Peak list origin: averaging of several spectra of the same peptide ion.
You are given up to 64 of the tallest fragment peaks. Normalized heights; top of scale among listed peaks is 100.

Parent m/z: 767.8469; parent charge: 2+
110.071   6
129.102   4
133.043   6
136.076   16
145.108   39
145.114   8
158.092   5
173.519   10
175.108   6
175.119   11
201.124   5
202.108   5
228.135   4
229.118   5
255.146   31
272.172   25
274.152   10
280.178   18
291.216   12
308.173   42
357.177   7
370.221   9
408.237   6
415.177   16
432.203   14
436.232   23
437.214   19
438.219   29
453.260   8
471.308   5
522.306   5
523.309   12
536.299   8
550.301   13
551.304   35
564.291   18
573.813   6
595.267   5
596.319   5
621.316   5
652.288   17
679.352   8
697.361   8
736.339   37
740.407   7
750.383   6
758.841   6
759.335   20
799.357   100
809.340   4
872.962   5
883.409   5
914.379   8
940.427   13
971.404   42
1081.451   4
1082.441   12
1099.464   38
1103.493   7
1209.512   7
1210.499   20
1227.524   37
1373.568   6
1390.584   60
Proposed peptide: [iTRAQ4plex]-YQQGDFGYC[Carbamidomethyl]PR - very strong, 99%
Modifications: an iTRAQ 4-plex tag on the N-terminus and carbamidomethylation on C9 | Chemical formula: C65[13C]3H95N18[15N]O20S | Cleavages seen: 10 of 10 | Residues whose order the peaks leave open: none
Peak identities: y1+ at 175.119, y2+ at 272.172, y3+ at 432.203, y4+ at 595.267, y5+ at 652.288, y6+ at 799.357, y7+ at 914.379, y8+ at 971.404, y9+ at 1099.464, y10+ at 1227.524, b1+ at 308.173, b2+ at 436.232, b3+ at 564.291, b4+ at 621.316, b5+ at 736.339, b6+ at 883.409, b7+ at 940.427, b8+ at 1103.493, y1-NH3+ at 158.092, y2-NH3+ at 255.146, y3-NH3+ at 415.177, y9-H2O+ at 1081.451, y9-NH3+ at 1082.441, y10-H2O+ at 1209.512, y10-NH3+ at 1210.499, a1+ at 280.178, a2+ at 408.237, a3+ at 536.299, p-H2O++ at 758.841, p-NH3++ at 759.335, immonium C(cam) at 133.043, immonium Y at 136.076, intact tag at 145.108

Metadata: The sample was sourced from Plasmodium falciparum. MS2 fragmentation method: HCD.